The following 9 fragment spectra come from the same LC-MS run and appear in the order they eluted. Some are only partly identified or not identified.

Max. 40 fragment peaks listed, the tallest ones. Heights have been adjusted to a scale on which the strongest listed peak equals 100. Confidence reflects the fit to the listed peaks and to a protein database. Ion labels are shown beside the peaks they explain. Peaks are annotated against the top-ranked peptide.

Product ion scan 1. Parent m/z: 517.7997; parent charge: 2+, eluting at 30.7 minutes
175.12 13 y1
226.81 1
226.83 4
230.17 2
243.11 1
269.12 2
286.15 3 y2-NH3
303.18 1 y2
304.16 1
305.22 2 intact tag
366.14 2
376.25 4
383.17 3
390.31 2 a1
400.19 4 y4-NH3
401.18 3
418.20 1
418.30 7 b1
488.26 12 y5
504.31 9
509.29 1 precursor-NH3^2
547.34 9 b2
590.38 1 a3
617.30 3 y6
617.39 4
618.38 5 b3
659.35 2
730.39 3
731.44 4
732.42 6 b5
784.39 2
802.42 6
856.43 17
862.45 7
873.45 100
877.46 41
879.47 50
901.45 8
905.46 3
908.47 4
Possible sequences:
1) [TMTpro]-IEAGGQR [0.35]
2) [TMTpro]-IEAGQGR [0.20]
These differ by one swap of neighbours.
Measured neutral mass: 1033.585 Da

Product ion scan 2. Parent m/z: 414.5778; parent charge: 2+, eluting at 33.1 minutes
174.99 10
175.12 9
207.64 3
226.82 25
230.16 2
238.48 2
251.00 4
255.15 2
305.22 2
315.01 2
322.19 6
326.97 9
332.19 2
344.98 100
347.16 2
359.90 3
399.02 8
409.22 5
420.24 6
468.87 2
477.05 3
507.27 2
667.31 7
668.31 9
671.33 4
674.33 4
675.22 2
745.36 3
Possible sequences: not identified
Measured neutral mass: 827.141 Da

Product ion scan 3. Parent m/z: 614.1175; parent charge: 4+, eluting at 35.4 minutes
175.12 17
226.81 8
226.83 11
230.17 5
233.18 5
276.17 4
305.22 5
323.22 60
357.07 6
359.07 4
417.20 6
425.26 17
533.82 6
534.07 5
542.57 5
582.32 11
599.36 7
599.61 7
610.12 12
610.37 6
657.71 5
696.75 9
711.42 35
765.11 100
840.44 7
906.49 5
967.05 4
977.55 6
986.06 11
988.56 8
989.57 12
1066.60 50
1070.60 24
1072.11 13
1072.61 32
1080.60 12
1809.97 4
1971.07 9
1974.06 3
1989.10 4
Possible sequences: unknown
Measured neutral mass: 2452.441 Da

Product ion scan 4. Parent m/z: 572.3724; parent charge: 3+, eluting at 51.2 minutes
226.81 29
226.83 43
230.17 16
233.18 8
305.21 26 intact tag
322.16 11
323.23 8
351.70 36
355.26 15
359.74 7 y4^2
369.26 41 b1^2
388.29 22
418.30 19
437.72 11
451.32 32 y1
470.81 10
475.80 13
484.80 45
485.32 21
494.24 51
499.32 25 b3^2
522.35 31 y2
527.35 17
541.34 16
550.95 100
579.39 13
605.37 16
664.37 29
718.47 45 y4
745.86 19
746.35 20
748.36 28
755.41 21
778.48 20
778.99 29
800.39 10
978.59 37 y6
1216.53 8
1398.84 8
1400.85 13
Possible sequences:
1) [TMTpro]-K[TMTpro]PYPVAK[TMTpro] [0.50]
Measured neutral mass: 1714.095 Da

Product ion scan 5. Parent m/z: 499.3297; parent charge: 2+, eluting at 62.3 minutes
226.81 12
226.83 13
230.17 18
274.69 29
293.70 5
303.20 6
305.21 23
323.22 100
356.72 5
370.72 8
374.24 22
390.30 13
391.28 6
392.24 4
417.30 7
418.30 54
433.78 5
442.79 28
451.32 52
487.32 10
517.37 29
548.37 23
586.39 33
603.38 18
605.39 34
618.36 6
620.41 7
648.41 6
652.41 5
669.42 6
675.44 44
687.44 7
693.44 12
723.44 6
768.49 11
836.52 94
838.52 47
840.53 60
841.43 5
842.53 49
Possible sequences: no reliable match
Measured neutral mass: 996.645 Da

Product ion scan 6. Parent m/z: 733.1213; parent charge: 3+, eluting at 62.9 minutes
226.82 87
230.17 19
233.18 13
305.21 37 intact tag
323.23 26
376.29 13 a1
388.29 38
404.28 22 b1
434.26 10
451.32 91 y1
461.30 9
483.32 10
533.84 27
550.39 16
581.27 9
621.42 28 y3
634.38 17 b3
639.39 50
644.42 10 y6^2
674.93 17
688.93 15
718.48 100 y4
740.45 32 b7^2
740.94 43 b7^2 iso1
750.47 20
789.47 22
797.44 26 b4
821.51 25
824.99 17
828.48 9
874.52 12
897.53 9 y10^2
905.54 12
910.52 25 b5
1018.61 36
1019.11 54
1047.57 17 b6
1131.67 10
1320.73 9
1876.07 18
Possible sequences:
1) [TMTpro]-VTEYLHK[TMTpro]PGIK[TMTpro] [0.99]
PTMs: a TMTpro tag on the N-terminus, a TMTpro tag on K7 and a TMTpro tag on K11
Formula: C84[13C]21H172N18[15N]6O25
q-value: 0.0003
Measured neutral mass: 2196.342 Da

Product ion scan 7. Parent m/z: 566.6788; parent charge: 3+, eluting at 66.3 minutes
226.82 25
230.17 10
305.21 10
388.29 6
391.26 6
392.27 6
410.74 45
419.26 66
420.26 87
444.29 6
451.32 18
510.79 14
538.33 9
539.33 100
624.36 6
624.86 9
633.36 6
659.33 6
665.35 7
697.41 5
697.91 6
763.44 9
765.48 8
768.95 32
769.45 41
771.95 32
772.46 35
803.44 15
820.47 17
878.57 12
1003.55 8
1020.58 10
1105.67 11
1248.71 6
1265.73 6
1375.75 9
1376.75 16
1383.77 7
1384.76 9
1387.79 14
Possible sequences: no reliable match
Measured neutral mass: 1697.015 Da

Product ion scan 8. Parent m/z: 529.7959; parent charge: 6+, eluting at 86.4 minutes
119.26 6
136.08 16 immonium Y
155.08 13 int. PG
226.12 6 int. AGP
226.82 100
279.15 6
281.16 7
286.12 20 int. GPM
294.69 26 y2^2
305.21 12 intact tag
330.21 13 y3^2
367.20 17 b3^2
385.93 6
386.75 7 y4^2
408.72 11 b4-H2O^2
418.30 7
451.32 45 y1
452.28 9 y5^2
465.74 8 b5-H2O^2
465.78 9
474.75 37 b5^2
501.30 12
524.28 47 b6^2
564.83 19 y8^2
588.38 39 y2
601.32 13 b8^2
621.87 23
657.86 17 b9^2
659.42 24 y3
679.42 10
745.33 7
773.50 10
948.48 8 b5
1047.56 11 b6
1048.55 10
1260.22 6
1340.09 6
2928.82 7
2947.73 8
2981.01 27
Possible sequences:
1) [TMTpro]-HYQTNVPGIYAIGDVIAGPMLAHK[TMTpro] [0.90]
PTMs: a TMTpro tag on the N-terminus and a TMTpro tag on K24
Formula: C133[13C]14H231N33[15N]4O38S
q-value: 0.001
Measured neutral mass: 3172.732 Da

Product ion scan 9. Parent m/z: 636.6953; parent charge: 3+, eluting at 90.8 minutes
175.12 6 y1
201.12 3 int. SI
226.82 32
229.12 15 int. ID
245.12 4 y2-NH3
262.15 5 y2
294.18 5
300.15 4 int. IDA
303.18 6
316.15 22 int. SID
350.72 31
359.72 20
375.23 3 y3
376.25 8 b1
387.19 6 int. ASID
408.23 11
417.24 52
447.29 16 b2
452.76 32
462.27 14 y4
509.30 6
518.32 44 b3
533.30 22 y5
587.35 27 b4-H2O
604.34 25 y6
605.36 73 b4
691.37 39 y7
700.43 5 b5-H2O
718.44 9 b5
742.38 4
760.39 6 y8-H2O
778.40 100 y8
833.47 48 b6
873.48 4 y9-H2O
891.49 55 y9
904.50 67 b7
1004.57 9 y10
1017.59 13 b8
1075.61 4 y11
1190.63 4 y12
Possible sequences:
1) [TMTpro]-AAASIDALLSSAASLSR [0.99]
PTMs: a TMTpro tag on the N-terminus
Formula: C75[13C]7H143N21[15N]2O28
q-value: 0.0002
Measured neutral mass: 1907.064 Da

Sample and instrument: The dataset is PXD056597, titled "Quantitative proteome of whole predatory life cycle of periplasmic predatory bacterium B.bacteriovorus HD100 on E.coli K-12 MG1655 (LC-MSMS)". The sample material stems from Bdellovibrio bacteriovorus HD100. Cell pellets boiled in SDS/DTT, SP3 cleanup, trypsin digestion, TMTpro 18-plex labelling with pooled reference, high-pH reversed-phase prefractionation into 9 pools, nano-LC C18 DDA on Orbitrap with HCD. Conditions of this sample: strain: HD100 and K-12 MG1655; material: cell pellet; genotype: wild type; medium: Ca/HEPES buffer. The proteins were cleaved with trypsin. The data come from Orbitrap Fusion Lumos.